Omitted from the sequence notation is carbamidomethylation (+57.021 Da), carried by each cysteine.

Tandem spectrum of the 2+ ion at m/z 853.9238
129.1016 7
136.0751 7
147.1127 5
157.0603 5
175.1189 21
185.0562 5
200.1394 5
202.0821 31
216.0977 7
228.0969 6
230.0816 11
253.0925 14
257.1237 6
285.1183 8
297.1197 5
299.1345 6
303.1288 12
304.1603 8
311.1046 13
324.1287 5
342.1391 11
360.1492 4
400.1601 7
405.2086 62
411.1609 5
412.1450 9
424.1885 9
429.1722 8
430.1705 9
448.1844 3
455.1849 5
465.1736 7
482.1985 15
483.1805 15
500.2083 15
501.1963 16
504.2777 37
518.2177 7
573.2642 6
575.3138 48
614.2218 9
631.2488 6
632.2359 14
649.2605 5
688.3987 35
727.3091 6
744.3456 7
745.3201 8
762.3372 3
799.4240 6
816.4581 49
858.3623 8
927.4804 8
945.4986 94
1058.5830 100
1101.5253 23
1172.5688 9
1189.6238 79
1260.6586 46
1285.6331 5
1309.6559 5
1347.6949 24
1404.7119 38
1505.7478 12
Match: SNTGSAMLEQLAVTER (near certain, 99%)
Mods: none | Mass error: +1.5 ppm | Backbone bonds with an ion: 14 of 15 | Species: Nasonia vitripennis
Annotation:
129.1016 7 none
136.0751 7 none
147.1127 5 none
157.0603 5 none
175.1189 21 y1
185.0562 5 b2-NH3
200.1394 5 none
202.0821 31 b2
216.0977 7 NT internal
228.0969 6 none
230.0816 11 none
253.0925 14 none
257.1237 6 none
285.1183 8 b3-H2O
297.1197 5 none
299.1345 6 none
303.1288 12 b3
304.1603 8 y2
311.1046 13 none
324.1287 5 none
342.1391 11 b4-H2O
360.1492 4 b4
400.1601 7 none
405.2086 62 y3
411.1609 5 none
412.1450 9 none
424.1885 9 none
429.1722 8 b5-H2O
430.1705 9 none
448.1844 3 none
455.1849 5 none
465.1736 7 none
482.1985 15 none
483.1805 15 none
500.2083 15 b6-H2O
501.1963 16 b6-NH3
504.2777 37 y4
518.2177 7 b6
573.2642 6 none
575.3138 48 y5
614.2218 9 none
631.2488 6 b7-H2O
632.2359 14 b7-NH3
649.2605 5 b7
688.3987 35 y6
727.3091 6 none
744.3456 7 none
745.3201 8 b8-NH3
762.3372 3 b8
799.4240 6 y7-NH3
816.4581 49 y7
858.3623 8 none
927.4804 8 y8-H2O
945.4986 94 y8
1058.5830 100 y9
1101.5253 23 none
1172.5688 9 none
1189.6238 79 y10
1260.6586 46 y11
1285.6331 5 none
1309.6559 5 none
1347.6949 24 y12
1404.7119 38 y13
1505.7478 12 y14

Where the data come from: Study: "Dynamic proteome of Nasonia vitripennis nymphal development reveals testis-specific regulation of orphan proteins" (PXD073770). The sample was taken from Nasonia vitripennis. The peptides result from digestion with trypsin. Data acquired on Q Exactive HF.